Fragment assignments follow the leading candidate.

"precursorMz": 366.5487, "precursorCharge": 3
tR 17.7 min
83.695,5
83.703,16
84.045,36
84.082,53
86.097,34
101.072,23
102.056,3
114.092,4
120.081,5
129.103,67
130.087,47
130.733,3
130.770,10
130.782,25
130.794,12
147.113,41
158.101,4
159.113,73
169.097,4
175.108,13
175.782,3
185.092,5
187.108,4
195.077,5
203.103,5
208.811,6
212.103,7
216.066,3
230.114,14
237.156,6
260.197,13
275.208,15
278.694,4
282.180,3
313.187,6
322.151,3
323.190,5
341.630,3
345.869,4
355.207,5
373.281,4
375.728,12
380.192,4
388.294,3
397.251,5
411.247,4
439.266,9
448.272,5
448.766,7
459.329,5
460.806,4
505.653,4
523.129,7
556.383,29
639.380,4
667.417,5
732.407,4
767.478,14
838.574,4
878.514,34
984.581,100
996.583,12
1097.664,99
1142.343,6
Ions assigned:
mz,ion
84.045,immonium E-H2O
84.082,immonium K-NH3
86.097,immonium L/I
101.072,immonium Q
102.056,immonium E
129.103,y1-H2O
130.087,y1-NH3
147.113,y1
175.108,a2
185.092,b2-H2O
203.103,b2
260.197,y2
373.281,y3
375.728,y6-NH3 2+
380.192,internal EHL
439.266,y7-H2O 2+
448.272,y7 2+
639.380,y5
767.478,y6
878.514,y7-NH3
996.583,y8
Ranked matches:
* TTQKEHLLK | 0.99
Mods: none; Explained intensity: 45%; Source protein: WD repeat-containing protein 1 (WDR1, O75083); Position in protein: 87-95; Measured neutral mass: 1096.624 Da

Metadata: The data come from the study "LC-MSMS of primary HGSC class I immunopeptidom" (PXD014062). Species sampled: Homo sapiens. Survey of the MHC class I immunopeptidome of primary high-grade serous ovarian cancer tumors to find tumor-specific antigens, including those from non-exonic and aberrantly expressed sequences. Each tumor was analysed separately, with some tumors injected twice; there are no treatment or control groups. The peptides were measured without protease digestion. Data were collected on Q Exactive HF.